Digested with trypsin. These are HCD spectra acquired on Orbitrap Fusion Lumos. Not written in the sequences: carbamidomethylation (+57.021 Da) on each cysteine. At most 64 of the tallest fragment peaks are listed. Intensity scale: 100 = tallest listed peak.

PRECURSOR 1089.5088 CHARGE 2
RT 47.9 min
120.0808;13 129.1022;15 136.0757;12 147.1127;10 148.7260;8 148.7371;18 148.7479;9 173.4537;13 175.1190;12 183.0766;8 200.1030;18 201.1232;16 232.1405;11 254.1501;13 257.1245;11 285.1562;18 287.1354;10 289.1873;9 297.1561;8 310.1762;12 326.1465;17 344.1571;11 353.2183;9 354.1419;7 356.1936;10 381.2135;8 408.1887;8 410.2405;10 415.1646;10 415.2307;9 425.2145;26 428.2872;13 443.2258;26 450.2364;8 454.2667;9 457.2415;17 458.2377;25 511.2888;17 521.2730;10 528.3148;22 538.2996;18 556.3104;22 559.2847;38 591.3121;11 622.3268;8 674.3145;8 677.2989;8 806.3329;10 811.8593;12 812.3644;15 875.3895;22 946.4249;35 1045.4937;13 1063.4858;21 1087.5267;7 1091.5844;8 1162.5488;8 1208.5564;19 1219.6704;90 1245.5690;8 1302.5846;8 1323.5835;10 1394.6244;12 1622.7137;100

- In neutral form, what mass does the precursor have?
  2177.003 Da, i.e. (m/z − 1.00728) × 2.

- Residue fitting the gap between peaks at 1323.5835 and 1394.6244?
  Measured gap 71.0409 versus residue mass 71.0371: a match to alanine (A).

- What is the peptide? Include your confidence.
  1. LSAQGVPMADYVASNDTPEGR (secure, 99%)

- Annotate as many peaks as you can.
  y15 1622.7137
y5 559.2847
y9 946.4249
y4 458.2377
a6 528.3148
y8 875.3895
b6 556.3104
y11 1208.5564
internal AQ 200.1030
b6-H2O 538.2996
internal QGV 285.1562
b5 457.2415
b2 201.1232
y15++ iso1 812.3644
y10 1045.4937
b3-H2O 254.1501
y15++ 811.8593
y1 175.1190
y13 1394.6244
imm(Y) 136.0757
y3-NH3 344.1571
internal AQG 257.1245
y2 232.1405
y12 1323.5835
internal PMAD 415.1646
internal SAQ 287.1354
internal AQGV 356.1936
y6 674.3145
internal PMADYV 677.2989

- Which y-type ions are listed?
  y1, y2, y4, y5, y6, y8, y9, y10, y11, y12, y13 and y15.

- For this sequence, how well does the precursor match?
  That is an error of -1.3 ppm, since the calculated m/z is 1089.5102.

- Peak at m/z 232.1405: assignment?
  For m/z 232.1405, the assignment is y2: the last 2 residues (GR), charge 1+.

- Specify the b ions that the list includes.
  b2, b5 and b6.